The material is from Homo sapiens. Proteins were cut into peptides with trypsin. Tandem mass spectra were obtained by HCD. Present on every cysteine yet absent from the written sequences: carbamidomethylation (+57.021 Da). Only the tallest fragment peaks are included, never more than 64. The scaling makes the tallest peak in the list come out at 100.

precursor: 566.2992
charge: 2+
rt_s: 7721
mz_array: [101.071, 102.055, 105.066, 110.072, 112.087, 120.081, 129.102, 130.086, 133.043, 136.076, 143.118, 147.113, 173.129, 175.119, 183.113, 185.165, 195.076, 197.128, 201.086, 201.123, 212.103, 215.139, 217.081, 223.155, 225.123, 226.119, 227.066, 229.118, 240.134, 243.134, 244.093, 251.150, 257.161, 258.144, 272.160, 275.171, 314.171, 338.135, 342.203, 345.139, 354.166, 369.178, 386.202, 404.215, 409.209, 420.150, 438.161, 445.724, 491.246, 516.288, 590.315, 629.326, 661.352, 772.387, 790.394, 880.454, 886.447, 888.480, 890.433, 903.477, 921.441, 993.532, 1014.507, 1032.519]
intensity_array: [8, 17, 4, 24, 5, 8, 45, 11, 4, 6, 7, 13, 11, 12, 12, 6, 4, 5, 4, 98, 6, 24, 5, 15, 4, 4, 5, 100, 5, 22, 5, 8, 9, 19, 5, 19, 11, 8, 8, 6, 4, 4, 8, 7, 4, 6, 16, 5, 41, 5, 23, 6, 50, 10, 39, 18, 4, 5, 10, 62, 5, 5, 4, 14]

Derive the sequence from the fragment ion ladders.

Charge 2+ and m/z 566.2992 put the neutral mass of the precursor at 1130.584 Da.

y fragments, read from the C-terminus, starting with one water and one proton (19.018):
y1 147.113: +128.095 = K
y2 275.171: +128.058 = Q
y3 404.215: +129.044 = E
y4 491.246: +87.031 = S
y5 590.315: +99.069 = V
y6 661.352: +71.037 = A
y7 790.394: +129.042 = E
y8 903.477: +113.083 = L/I
y9 1032.519: +129.042 = E
The last y ion falls 99.07 short of MH+, which corresponds to V

b ladder (N-terminus first), start = proton (1.007):
b2 229.118: +228.111 = perhaps D + L/I, or E + V, or M + P (order unknown)
b3 342.203: +113.085 = L/I

Record: peptide VELEAVSEQK, matched; mass 1130.582 Da, calculated. The ladders do not distinguish L from I.

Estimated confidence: high
Interpreted peaks: 147.113 y1 +K, 275.171 y2 +Q, 404.215 y3 +E, 491.246 y4 +S, 590.315 y5 +V, 661.352 y6 +A, 790.394 y7 +E, 903.477 y8 +L, 1032.519 y9 +E, 229.118 b2 +VE, 342.203 b3 +L, 129.102 y1-H2O, 130.086 y1-NH3, 257.161 y2-H2O, 258.144 y2-NH3, 386.202 y3-H2O, 772.387 y7-H2O, 886.447 y8-NH3, 1014.507 y9-H2O, 201.123 a2, 201.086 internal EA, 215.139 internal EL-CO, 217.081 internal SE, 225.123 internal EL-H2O, 243.134 internal EL, 314.171 internal LEA, 345.139 internal SEQ, 101.071 imm. Q, 102.055 imm. E